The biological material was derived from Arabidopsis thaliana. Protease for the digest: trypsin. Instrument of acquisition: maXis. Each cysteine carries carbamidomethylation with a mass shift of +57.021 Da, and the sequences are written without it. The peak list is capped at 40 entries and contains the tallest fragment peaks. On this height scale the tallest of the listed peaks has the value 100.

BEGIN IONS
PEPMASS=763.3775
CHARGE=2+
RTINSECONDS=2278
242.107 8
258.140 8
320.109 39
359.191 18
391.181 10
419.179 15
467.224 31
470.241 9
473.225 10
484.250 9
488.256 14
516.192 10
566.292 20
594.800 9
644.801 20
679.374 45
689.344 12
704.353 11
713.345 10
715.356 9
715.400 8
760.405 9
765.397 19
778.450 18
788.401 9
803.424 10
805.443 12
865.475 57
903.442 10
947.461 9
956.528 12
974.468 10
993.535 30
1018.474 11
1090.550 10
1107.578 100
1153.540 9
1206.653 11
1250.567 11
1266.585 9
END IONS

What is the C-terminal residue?
R, that is, arginine.

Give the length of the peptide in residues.
Its length is 13 residues.

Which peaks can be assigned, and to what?
| m/z | ion |
|---|---|
| 467.224 | y3 |
| 566.292 | y4 |
| 679.374 | y5 |
| 778.450 | y6 |
| 865.475 | y7 |
| 993.535 | y8 |
| 1107.578 | y9 |
| 1206.653 | y10 |
| 320.109 | b3 |
| 419.179 | b4 |
| 1090.550 | y9-NH3 |
| 689.344 | y12-NH3²⁺ |
| 516.192 | b5-NH3 |
| 391.181 | a4 |

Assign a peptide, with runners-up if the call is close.
MGMVNQSVLVYER (0.99)

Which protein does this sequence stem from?
Pentatricopeptide repeat-containing protein At3g61520, mitochondrial (At3g61520, Q9M316), residues 165 to 177 (other genes whose proteins hold it: 10).

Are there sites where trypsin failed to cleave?
No site was missed.

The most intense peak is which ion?
The ion y9 accounts for m/z 1107.578: the last 9 residues (NQSVLVYER), charge 1+.

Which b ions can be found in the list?
b3 and b4.